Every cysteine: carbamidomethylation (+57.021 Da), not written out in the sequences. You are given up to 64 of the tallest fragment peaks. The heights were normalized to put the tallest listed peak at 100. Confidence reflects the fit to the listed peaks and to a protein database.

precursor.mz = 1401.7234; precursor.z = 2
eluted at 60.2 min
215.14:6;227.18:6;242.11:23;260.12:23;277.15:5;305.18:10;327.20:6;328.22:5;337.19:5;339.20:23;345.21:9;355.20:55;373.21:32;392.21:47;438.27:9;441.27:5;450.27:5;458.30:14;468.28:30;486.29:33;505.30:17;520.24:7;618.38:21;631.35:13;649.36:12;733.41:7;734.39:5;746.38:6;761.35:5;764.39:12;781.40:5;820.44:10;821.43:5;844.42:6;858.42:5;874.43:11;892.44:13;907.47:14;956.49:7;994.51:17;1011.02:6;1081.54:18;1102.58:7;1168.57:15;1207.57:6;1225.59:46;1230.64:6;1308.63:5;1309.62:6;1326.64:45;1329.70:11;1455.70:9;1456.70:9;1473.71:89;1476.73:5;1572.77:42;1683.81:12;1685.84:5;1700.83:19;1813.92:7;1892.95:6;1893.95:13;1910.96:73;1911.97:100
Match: SATLLYDQPLQVFTGSSSSSDLISGTK, 0.90
Modifications: none
Elemental formula: C122H196N30O45
Monoisotopic mass: 2801.3971 Da
Mass error: +12.5 ppm
Explained intensity: 94%
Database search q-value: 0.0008
Protein match: Erbin (ERBIN, Q96RT1)
Residues: 915-941
Organism: Homo sapiens
Neutral mass: 2801.432 Da
Residues the ladder does not order: S1-T3, G25-K27
Annotated peaks:
m/z 305.18: y3
m/z 392.21: y4
m/z 505.30: y5
m/z 618.38: y6
m/z 733.41: y7
m/z 820.44: y8
m/z 907.47: y9
m/z 994.51: y10
m/z 1081.54: y11
m/z 1168.57: y12
m/z 1225.59: y13
m/z 1326.64: y14
m/z 1473.71: y15
m/z 1572.77: y16
m/z 1700.83: y17
m/z 1813.92: y18
m/z 1910.96: y19
m/z 260.12: b3
m/z 373.21: b4
m/z 486.29: b5
m/z 649.36: b6
m/z 764.39: b7
m/z 892.44: b8
m/z 1102.58: b10
m/z 1230.64: b11
m/z 1329.70: b12
m/z 1207.57: y13-18
m/z 1308.63: y14-18
m/z 1309.62: y14-17
m/z 1455.70: y15-18
m/z 1683.81: y17-17
m/z 1892.95: y19-18
m/z 1893.95: y19-17
m/z 1011.02: y20-18^2+
m/z 242.11: b3-18
m/z 355.20: b4-18
m/z 468.28: b5-18
m/z 631.35: b6-18
m/z 746.38: b7-18
m/z 874.43: b8-18
m/z 345.21: a4
m/z 458.30: a5
m/z 215.14: int(TL)
m/z 227.18: int(LL)
m/z 277.15: int(LY)
m/z 328.22: int(TLL)
m/z 339.20: int(QPL)
m/z 438.27: int(PLQV)
m/z 520.24: int(LYDQ)
m/z 1456.70: y15-18 isotope
m/z 1911.97: y19 isotope

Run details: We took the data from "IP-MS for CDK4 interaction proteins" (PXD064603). Origin (species): Homo sapiens. Recorded for this sample: strain: HEK-293T; material: cells; genotype: Flag empty vector; treatment: anti-Flag immunoprecipitation; time: 48 h after transfection; extract: Flag M2-agarose pull-down, SDS-PAGE. Proteolytic enzyme: trypsin. Acquisition details: instrument Orbitrap Fusion Lumos, fragmentation HCD.